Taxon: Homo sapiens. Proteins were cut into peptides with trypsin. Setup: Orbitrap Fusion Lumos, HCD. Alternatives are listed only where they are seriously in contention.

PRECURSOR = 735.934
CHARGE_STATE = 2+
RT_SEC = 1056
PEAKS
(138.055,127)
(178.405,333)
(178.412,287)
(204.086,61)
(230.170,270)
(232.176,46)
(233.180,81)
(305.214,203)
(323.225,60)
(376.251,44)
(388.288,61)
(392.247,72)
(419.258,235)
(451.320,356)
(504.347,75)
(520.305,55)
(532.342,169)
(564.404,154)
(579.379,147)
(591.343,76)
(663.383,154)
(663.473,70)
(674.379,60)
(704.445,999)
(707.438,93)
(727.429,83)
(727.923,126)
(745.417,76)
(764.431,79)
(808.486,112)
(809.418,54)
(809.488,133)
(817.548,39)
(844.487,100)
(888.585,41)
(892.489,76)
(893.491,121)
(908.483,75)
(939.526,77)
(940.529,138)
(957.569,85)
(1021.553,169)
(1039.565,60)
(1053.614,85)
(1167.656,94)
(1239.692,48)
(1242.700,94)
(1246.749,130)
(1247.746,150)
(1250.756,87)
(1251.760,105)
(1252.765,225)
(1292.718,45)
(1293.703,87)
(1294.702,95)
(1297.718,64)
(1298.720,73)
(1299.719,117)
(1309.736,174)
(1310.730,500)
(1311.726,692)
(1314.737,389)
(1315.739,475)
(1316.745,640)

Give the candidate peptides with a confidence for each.
[TMTpro]-NIMTQQK[TMTpro]
Reliability: 99%
Other candidates: nothing close

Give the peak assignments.
451.320 (y1), 579.379 (y2), 707.438 (y3), 808.486 (y4), 939.526 (y5), 419.258 (b1), 532.342 (b2), 663.383 (b3), 764.431 (b4), 892.489 (b5), 504.347 (a2), 305.214 (intact tag)

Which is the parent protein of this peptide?
Protein ITPRID2 (ITPRID2, P28290), residues 458 to 464.